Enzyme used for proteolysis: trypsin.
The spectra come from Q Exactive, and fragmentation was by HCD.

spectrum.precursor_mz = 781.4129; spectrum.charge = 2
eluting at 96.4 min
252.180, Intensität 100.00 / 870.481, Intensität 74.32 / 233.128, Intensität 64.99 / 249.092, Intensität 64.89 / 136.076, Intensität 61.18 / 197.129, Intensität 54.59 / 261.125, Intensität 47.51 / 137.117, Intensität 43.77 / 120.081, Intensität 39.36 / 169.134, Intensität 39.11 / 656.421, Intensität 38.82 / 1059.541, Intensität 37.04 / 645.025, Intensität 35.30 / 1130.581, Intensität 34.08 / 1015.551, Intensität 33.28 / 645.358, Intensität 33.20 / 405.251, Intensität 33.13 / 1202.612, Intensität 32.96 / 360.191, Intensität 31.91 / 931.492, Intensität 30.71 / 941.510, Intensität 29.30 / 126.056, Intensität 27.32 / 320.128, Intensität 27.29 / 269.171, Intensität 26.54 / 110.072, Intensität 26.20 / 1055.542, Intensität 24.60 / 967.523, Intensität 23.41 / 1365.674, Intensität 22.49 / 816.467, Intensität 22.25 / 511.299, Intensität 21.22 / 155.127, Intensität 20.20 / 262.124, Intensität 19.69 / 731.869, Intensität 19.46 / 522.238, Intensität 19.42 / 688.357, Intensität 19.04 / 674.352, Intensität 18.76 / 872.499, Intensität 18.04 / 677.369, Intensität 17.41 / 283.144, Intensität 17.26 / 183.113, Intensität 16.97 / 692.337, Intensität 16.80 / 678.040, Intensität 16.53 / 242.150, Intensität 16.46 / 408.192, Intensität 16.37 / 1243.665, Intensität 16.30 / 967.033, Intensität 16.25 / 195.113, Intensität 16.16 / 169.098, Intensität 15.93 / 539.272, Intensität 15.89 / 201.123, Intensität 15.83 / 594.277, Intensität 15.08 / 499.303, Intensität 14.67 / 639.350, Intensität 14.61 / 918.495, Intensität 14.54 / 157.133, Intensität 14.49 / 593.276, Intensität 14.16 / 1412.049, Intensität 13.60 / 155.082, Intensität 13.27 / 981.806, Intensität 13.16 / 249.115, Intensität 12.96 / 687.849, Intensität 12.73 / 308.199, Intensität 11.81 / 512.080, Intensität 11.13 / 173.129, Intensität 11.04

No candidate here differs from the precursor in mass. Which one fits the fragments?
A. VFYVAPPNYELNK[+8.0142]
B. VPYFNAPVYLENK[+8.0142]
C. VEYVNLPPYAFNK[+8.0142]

B - VPYFNAPVYLENK[+8.0142].

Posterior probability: 99%
Identified fragments: Imm-F at 120.081 | Imm-Y at 136.076 | y1-H2O at 137.117 | y1 at 155.127 | a2 at 169.134 | b2 at 197.129 | y2 at 269.171 | b3 at 360.191 | internal PYF at 408.192 | y4 at 511.299 | y5 at 674.352 | b6 at 692.337 | y12(2+) at 731.869 | y7 at 870.481 | y8 at 941.510 | y9 at 1055.542 | y10 at 1202.612 | y11 at 1365.674